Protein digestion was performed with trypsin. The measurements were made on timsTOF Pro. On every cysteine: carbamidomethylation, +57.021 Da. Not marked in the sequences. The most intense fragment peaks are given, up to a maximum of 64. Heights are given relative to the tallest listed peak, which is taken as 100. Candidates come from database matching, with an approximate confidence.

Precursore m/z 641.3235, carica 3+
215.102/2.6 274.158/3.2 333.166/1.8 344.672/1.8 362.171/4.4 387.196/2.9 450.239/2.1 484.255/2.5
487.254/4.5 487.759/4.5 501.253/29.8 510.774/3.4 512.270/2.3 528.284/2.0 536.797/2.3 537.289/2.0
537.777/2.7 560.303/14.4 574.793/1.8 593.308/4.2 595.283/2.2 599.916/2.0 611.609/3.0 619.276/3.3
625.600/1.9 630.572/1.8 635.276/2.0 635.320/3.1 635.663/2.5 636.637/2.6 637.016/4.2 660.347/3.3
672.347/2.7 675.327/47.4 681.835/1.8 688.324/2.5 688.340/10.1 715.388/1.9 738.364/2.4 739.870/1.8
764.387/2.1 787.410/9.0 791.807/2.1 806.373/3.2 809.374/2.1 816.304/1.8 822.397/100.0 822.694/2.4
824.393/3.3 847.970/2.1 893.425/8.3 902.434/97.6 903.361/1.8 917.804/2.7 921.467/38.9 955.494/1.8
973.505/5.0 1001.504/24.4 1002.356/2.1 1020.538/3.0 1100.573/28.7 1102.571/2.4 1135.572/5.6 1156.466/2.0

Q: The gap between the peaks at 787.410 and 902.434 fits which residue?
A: Delta = 115.024; match: aspartate (D) (residue mass 115.027).

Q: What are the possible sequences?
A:
* TERPGFVDVVFDINEGK (prob. 99%)

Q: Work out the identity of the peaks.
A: 215.102 [VD internal]; 344.672 [b6++]; 362.171 [FVD internal]; 387.196 [b3+]; 484.255 [b4+]; 501.253 [b9++]; 510.774 [y9++]; 560.303 [y5+]; 635.320 [precursor-H2O+++]; 660.347 [a6+]; 675.327 [y6+]; 681.835 [b12++]; 688.340 [b6+]; 787.410 [b7+]; 822.397 [y7+]; 902.434 [b8+]; 921.467 [y8+]; 973.505 [a9+]; 1001.504 [b9+]; 1020.538 [y9+]; 1100.573 [b10+]; 1135.572 [y10+]

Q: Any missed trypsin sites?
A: No site was missed.

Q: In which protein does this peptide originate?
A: Outer membrane protein assembly factor BamA (Amuc_1053, B2UQZ4), residues 200 to 216.

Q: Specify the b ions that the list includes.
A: b3, b4, b6, b7, b8, b9, b10 and b12.

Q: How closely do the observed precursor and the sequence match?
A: The deviation from the calculated m/z of 641.3267 is -4.9 ppm.